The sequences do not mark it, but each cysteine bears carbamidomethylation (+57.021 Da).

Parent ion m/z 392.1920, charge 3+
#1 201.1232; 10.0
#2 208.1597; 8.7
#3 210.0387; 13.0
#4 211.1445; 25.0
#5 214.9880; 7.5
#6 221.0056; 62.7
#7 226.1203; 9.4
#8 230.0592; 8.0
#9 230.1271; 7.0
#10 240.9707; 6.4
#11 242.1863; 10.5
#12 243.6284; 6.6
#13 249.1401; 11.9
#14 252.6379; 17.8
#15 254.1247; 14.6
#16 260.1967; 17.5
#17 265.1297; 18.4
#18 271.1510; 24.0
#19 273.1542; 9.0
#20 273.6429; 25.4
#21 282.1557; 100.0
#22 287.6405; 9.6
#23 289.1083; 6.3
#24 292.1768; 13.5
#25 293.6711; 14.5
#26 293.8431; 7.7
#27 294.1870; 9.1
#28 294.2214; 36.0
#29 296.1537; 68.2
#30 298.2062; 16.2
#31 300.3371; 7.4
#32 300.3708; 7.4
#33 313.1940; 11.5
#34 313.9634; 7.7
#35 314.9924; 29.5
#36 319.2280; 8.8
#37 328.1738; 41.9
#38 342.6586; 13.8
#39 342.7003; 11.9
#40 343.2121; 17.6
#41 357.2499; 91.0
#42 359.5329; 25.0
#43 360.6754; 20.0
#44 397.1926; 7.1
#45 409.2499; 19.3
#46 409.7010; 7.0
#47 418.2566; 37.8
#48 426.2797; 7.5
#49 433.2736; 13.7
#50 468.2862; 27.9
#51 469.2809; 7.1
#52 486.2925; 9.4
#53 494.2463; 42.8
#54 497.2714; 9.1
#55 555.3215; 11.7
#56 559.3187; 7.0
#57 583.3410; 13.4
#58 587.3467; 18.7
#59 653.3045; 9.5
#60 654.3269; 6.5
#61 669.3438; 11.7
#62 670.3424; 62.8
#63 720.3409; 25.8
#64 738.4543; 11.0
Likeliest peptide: NRGPS[+79.9663]PEPLK
Certainty: confident
PTMs: phosphorylation on S5
Formula: C47H80N15O18P
Monoisotopic mass: 1173.5543 Da
Precursor error: -0.1 ppm
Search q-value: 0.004
Protein's organism: Homo sapiens
Neutral mass: 1173.554 Da
Residues the ladder does not order: N1-R2, P4-S5, L9-K10
Explained peaks: 357.2499 [y_3]; 296.1537 [b_6-H3PO4^2+]; 494.2463 [b_5-H3PO4]; 328.1738 [b_3]; 468.2862 [y_4-H2O]; 720.3409 [b_7-H3PO4]; 359.5329 [prec-H3PO4^3+]; 271.1510 [b_2]; 360.6754 [b_7-H3PO4^2+]; 260.1967 [y_2]; 254.1247 [b_2-NH3]; 292.1768 [y_5^2+]; 583.3410 [y_5]; 242.1863 [y_2-H2O]; 486.2925 [y_4]

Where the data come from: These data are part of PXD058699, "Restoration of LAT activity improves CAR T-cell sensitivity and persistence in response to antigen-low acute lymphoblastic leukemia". The sample analysed here came from Homo sapiens. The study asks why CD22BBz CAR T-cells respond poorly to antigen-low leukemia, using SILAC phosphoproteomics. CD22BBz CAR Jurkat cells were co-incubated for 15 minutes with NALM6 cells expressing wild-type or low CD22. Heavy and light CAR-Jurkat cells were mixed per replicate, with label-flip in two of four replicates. Experimental condition: strain: Jurkat (CD22BBz CAR clone) co-incubated with NALM6; material: cells; time: 15 min co-incubation; extract: phosphopeptides (TiO2 and Fe-NTA enrichment); fraction: high pH fraction 6. The proteins were cleaved with trypsin. Fragment spectra were generated by HCD and measured on Q Exactive HF-X.